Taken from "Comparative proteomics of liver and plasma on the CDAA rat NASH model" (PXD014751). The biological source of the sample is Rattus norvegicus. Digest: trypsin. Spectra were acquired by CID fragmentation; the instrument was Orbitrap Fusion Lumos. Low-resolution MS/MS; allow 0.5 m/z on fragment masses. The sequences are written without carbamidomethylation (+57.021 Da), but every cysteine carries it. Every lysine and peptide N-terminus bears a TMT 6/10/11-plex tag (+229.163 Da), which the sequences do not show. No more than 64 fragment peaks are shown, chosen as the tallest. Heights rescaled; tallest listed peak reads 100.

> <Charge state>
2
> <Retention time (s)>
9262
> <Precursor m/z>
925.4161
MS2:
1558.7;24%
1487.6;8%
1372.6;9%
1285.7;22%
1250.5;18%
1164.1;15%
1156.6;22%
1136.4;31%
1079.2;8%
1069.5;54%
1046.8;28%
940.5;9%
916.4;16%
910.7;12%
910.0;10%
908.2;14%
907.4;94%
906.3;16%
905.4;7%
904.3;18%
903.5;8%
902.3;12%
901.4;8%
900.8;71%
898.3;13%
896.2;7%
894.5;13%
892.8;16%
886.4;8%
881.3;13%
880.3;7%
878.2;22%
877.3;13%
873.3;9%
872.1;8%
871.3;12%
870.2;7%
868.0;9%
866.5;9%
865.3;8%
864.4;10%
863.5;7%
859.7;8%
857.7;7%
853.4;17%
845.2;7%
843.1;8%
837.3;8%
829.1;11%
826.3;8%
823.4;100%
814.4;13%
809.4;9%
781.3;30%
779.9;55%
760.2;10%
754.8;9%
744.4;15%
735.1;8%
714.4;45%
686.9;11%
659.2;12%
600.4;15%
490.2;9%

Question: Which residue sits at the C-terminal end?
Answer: Tryptophan (W)

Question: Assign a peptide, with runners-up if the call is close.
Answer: ELQNPEESESDASW
Match confidence: very strong

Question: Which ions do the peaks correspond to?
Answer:
600.4 b3
714.4 b4
781.3 y7
916.4 precursor-H2O^2
940.5 b6
1069.5 b7
1136.4 y10
1156.6 b8
1250.5 y11
1285.7 b9
1372.6 b10
1487.6 b11
1558.7 b12

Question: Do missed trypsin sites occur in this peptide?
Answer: Missed sites: 0.